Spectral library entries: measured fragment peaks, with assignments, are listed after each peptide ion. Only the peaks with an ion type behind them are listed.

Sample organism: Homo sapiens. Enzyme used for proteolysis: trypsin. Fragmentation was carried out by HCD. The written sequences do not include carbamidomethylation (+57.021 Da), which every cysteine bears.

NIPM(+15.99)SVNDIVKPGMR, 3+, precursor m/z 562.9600
175.120 6 y1
200.141 100 a2
228.135 16 b2
431.201 3 internal PM(+15.99)SV
460.237 49 y4
487.254 36 y13^3
588.334 14 y5
608.336 8 y11^2
681.853 4 y12^2
687.402 13 y6
698.379 17 y13-CH4SO^2
730.378 48 y13^2
1029.557 5 y9
1215.669 5 y11
Assignment confidence: 90%

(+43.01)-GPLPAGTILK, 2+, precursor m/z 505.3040
129.102 5 y1-H2O
130.086 2 y1-NH3
141.102 2 internal PA-CO
147.112 6 y1
169.097 1 internal PA
170.092 1 a2
183.149 12 internal PL-CO
198.087 64 b2
211.144 5 internal PL
226.118 10 internal PAG
260.196 2 y2
283.175 20 a3
311.170 6 b3
327.165 5 internal PAGT
350.223 23 y7^2
373.281 3 y3
440.250 7 internal PAGTI
531.350 5 y5
553.334 7 internal PAGTIL
602.386 5 y6
681.424 4 y7-H2O
699.438 100 y7
812.517 4 y8
Assignment confidence: 99%

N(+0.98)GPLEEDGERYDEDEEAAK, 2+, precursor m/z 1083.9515
129.102 42 y1-H2O
130.086 27 y1-NH3
147.113 68 y1
218.150 84 y2
245.077 11 internal ED
252.098 13 b3-H2O
270.109 29 b3
289.187 77 y3
340.186 13 internal PLE
355.198 25 a4
383.192 29 b4
400.220 12 y4-H2O
418.229 33 y4
484.240 16 a5
512.237 25 b5
547.272 45 y5
584.258 10 internal PLEED
641.277 15 b6
706.306 12 y12^2
791.343 23 y7
810.825 13 b14^2
875.348 14 b15^2
892.866 12 y15^2
939.870 12 b16^2
997.928 21 y17^2
1026.438 100 y18^2
1074.950 17 precursor-H2O^2
1075.444 39 precursor-NH3^2
1225.547 12 y10
1261.537 20 b11
1376.562 33 b12
1411.595 44 y12
1505.598 25 b13
1526.634 18 y13
1620.625 43 b14
1655.656 18 y14
1749.670 22 b15
1784.711 20 y15
1878.719 29 b16
1949.759 21 b17
Assignment confidence: 99%

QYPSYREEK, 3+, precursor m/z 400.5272
129.102 89 y1-H2O
130.086 39 y1-NH3
136.075 100 Imm-Y
147.113 17 y1
185.092 12 internal PS
258.146 35 y2-H2O
264.134 20 a2
274.118 74 b2-H2O
276.154 15 y2
394.521 22 precursor-H2O^3
394.858 54 precursor-NH3^3
406.201 43 y6^2
445.720 13 y7-H2O^2
454.724 93 y7^2
536.247 15 internal SYRE
633.301 20 internal PSYRE
724.365 37 y5
811.395 64 y6
Assignment confidence: 99%

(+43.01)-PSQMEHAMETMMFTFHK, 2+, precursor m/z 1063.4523
120.081 27 Imm-F
129.102 17 y1-H2O
141.066 16 b1
147.113 13 y1
209.104 13 internal HA
210.088 10 b2-H2O
228.098 17 b2
249.124 10 internal FT
266.161 47 y2-H2O
284.172 100 y2
285.135 21 internal FH
338.146 63 b3-H2O
356.156 36 b3
389.150 10 internal QME
398.151 11 internal MEH
431.240 37 y3
469.187 24 b4-H2O
487.197 26 b4
532.288 33 y4
593.242 10 b10^2
679.357 17 y5
753.293 22 b6
810.408 14 y6
824.341 16 b7
1084.433 14 b9
1302.568 24 y10
1316.523 12 b11
1373.606 44 y11
1510.664 24 y12
1511.670 27 y12 iso1
Assignment confidence: 99%